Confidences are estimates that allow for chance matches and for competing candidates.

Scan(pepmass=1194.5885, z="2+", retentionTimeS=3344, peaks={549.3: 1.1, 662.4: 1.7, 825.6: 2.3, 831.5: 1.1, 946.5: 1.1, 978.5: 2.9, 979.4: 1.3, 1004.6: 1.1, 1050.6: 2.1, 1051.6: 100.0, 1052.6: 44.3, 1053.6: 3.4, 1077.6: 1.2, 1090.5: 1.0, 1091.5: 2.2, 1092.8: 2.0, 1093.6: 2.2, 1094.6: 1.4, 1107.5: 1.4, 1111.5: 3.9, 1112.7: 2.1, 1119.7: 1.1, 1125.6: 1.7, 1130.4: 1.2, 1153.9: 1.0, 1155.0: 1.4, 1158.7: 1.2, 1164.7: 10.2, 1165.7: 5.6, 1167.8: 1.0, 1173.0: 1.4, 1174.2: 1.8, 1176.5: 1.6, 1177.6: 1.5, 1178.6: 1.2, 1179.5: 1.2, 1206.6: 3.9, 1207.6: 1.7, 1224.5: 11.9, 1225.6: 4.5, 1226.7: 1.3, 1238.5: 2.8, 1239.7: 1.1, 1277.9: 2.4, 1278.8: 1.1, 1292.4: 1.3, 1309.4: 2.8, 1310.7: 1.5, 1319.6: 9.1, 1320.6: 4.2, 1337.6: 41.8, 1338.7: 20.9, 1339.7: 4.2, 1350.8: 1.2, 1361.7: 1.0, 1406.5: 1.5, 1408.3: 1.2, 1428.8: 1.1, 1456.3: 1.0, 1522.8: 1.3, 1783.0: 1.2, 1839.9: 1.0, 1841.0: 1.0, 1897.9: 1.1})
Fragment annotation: no assignments
Best hit: unidentified

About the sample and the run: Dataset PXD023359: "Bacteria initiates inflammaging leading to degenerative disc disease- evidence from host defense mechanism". The biological source of the sample is Homo sapiens. Experimental condition: clinical group: herniated disc. Protease: trypsin. Instrument: LTQ Orbitrap Velos, CID. Fragment tolerance: 0.5 m/z.